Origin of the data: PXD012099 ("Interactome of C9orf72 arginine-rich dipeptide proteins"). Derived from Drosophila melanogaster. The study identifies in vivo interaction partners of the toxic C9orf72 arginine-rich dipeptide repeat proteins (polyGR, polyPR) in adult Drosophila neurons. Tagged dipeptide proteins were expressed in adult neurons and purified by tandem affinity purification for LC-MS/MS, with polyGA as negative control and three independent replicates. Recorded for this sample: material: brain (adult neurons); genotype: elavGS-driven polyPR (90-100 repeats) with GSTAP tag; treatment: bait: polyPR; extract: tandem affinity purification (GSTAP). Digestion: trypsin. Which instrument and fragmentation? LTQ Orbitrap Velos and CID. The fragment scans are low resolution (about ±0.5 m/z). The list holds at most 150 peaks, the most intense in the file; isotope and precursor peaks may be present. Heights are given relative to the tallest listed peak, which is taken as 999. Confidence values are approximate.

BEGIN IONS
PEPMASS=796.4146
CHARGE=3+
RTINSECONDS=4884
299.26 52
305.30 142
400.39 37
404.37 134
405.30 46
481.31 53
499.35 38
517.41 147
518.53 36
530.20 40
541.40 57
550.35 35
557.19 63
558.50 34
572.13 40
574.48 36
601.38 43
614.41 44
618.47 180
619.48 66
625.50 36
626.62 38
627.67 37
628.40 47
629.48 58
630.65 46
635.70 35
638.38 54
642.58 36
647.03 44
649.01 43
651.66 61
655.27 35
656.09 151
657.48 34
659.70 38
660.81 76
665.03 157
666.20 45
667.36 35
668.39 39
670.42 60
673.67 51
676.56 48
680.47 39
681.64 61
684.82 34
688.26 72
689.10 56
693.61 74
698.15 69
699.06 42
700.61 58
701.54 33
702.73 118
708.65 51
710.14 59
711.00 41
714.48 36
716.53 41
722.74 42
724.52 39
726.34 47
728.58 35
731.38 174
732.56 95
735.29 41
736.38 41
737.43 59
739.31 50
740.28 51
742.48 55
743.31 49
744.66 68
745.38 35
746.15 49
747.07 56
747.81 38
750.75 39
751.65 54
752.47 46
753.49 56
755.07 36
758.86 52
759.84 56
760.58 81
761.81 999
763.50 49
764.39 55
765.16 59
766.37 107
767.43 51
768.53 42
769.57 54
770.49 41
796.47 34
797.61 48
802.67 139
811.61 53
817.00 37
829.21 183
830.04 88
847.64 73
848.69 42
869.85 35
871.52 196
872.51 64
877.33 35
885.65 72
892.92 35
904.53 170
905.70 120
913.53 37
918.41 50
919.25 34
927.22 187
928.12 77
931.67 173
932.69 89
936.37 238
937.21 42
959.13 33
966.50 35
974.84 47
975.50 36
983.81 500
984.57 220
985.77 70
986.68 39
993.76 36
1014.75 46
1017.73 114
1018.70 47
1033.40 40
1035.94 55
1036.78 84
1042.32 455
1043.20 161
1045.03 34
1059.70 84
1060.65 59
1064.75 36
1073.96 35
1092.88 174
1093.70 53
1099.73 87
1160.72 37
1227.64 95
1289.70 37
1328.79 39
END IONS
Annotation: 305.30 -> y(3) | 404.37 -> y(4) | 517.41 -> y(5) | 618.47 -> y(6) | 802.67 -> y(8) | 931.67 -> y(9) | 1059.70 -> y(10) | 1160.72 -> y(11) | 702.73 -> y(13) 2+ | 299.26 -> b(2) | 400.39 -> b(3) | 499.35 -> b(4) | 628.40 -> b(5) | 742.48 -> b(6) | 871.52 -> b(7) | 1099.73 -> b(9) | 1227.64 -> b(10) | 1328.79 -> b(11) | 665.03 -> b(11) 2+ | 829.21 -> b(14) 2+ | 1042.32 -> b(18) 2+ | 1092.88 -> b(19) 2+ | 656.09 -> b(11)-H2O 2+ | 927.22 -> b(16)-H2O 2+ | 983.81 -> b(17)-H2O 2+ | 936.37 -> b(16) 2+ or y(17)-H2O 2+ | 405.30 -> y(4) M+1 | 518.53 -> y(5) M+1 | 619.48 -> y(6) M+1 | 872.51 -> b(7) M+1 | 932.69 -> y(9) M+1 | 1060.65 -> y(10) M+1
Peptide candidates:
  (cam)-IQTVENELDQTQEALTLVTGK, uncertain
  IQTVE(cam)NELDQTQEALTLVTGK, outside chance
Positional isomers that this scan does not fully resolve.